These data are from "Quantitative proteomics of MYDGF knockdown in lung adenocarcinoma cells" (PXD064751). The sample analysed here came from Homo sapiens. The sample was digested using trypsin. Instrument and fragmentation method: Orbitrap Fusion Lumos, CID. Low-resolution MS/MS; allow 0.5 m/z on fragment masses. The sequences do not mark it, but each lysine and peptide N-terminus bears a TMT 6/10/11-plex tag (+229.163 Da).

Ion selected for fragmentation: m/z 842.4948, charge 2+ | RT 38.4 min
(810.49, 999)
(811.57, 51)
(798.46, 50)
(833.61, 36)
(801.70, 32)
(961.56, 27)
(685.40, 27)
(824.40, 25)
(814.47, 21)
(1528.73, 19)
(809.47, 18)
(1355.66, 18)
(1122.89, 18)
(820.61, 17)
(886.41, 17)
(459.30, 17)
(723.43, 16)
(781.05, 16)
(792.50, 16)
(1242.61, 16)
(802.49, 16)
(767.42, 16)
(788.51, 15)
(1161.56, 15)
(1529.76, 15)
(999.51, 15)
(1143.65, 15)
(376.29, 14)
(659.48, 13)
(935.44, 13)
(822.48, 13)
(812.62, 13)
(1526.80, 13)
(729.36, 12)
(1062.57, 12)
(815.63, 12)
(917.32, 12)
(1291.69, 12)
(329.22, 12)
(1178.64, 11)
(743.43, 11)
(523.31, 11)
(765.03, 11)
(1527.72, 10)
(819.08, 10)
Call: VLNELYTVM[Oxidation]K (0.90)
Chemical formula: C71[13C]8H132N14[15N]2O21S
Calculated monoisotopic mass: 1682.9683 Da
Mass error: +4.0 ppm
Matched intensity: 10%
Source protein: SLIT-ROBO Rho GTPase-activating protein 1 (SRGAP1, Q7Z6B7)
Location: 157-166
Protein's organism: Homo sapiens
Fragment matches: b5 (798.46); precursor-H2O²⁺ (833.61); b6 (961.56); b4 (685.40); y4 (723.43); y1 (376.29); y2 (523.31)